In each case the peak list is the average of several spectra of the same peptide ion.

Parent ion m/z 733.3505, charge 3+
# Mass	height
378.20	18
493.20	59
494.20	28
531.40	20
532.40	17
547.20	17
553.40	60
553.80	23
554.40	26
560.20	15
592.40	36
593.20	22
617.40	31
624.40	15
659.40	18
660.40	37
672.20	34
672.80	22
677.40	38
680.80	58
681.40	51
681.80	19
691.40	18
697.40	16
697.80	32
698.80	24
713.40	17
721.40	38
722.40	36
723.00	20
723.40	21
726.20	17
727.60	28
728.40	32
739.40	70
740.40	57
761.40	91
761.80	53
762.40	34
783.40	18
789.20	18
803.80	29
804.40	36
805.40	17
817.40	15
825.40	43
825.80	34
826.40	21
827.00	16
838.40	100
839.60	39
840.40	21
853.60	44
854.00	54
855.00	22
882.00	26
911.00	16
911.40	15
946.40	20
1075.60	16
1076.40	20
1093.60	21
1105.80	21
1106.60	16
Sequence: GNTYLQQC[+57.0215]QPGLVFVDAC[+57.0215]K 99%
Modifications: carbamidomethylation on C8 and carbamidomethylation on C18
Chemical formula: C95H148N26O30S2
Stretches of unproven order: G1-Y4, P10-G11, C18-K19
Matched peaks: 378.20 [y3], 493.20 [y4], 531.40 [b5-H2O], 547.20 [b9++], 553.40 [y10++], 592.40 [y5], 617.40 [y11++], 624.40 [b11++], 659.40 [b6-H2O], 677.40 [b6], 680.80 [b12++], 697.80 [y12++], 721.40 [b13-H2O++ or y6-H2O], 727.60 [precursor-H2O+++], 739.40 [y6], 761.40 [y13++], 803.80 [b14++], 825.40 [y14++], 838.40 [y7], 839.60 [y7 13C], 853.60 [b15++], 882.00 [y15++], 911.00 [b16++], 946.40 [b17++], 1093.60 [b9], 1105.80 [y10]

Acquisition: The material is from Danio rerio. How were the ions fragmented? By CID. Fragment m/z values are accurate only to about 0.5.